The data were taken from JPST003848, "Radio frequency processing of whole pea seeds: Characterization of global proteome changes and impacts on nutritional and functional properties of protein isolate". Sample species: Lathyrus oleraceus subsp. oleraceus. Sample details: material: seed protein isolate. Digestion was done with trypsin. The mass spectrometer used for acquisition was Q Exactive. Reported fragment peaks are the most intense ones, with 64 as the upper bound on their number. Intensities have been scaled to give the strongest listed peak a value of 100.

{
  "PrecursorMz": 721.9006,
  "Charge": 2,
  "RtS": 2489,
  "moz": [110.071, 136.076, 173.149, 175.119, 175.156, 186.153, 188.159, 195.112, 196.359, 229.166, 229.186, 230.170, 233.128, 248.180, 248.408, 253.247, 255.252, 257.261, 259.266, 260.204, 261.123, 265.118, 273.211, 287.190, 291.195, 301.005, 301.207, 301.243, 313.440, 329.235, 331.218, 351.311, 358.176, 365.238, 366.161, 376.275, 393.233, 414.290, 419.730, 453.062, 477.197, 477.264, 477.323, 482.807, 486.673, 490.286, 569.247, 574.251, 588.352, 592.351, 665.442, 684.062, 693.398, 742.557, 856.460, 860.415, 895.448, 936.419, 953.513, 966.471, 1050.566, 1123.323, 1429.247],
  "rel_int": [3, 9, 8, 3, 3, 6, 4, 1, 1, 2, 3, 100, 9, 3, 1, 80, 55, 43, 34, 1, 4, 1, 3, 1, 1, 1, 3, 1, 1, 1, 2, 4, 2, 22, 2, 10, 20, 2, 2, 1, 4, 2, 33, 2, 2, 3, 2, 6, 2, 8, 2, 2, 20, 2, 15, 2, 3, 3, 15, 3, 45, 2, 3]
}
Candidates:
1) (tmt)-YPPYTDTK(tmt) (99%)
Modifications: a TMT 6/10/11-plex tag on the N-terminus and a TMT 6/10/11-plex tag on K8
Molecular formula: C62[13C]8H105N11[15N]2O19
Calculated mass: 1441.7859 Da
Intensity explained: 50%
Source protein: Aldehyde dehydrogenase (KIW84_052623, A0A9D5AFH7)
Protein's organism: Pisum sativum
Observed mass: 1441.787 Da
Fragment ions: imm. Y at 136.076, tag ion at 230.170, PPY internal at 358.176, a1 at 365.238, y1 at 376.275, b1 at 393.233, y5-H2O²⁺ at 419.730, PYTD internal at 477.197, y6²⁺ at 477.264, y2 at 477.323, b2 at 490.286, PPYTD internal at 574.251, y3 at 592.351, y4 at 693.398, y5 at 856.460, y6 at 953.513, b6 at 966.471, y7 at 1050.566